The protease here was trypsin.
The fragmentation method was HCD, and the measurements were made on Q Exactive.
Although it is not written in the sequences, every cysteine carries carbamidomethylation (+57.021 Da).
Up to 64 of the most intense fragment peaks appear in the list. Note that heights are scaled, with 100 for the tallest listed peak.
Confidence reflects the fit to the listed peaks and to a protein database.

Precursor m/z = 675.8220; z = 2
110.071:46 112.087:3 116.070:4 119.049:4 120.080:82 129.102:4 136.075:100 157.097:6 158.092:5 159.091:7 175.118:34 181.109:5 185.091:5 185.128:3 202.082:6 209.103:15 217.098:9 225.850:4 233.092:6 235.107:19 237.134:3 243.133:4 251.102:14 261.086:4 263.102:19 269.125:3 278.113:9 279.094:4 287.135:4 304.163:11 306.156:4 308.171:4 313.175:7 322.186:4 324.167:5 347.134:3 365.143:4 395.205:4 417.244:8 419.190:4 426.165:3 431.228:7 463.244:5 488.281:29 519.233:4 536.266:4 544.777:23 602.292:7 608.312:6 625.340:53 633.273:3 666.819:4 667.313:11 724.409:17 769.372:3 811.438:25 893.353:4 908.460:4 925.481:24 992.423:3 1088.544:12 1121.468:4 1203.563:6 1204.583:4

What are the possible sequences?
* FDYNSVHAIER [99%]

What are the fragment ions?
y1 175.118, y2 304.163, y3 417.244, y4 488.281, y5 625.340, y5++ 313.175, y6 724.409, y7 811.438, y8 925.481, y8++ 463.244, y9 1088.544, y9++ 544.777, y10 1203.563, y10++ 602.292, b2 263.102, b3 426.165, y1-NH3 158.092, y2-NH3 287.135, y5-NH3 608.312, y8-NH3 908.460, y9-NH3++ 536.266, a2 235.107, prec-H2O++ 666.819, prec-NH3++ 667.313, HA-CO internal 181.109, AI internal 185.128, NS internal 202.082, HA internal 209.103, VH internal 237.134, IE internal 243.133, YN internal 278.113, SVH-H2O internal 306.156, VHA internal 308.171, HAI internal 322.186, SVH internal 324.167, YNS-H2O internal 347.134, YNS internal 365.143, SVHA internal 395.205, imm H 110.071, imm R-NH3 112.087, imm F 120.080, imm Y 136.075

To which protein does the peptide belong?
SWI/SNF complex subunit SMARCC2 (SMARCC2, Q8TAQ2), residues 433 to 443.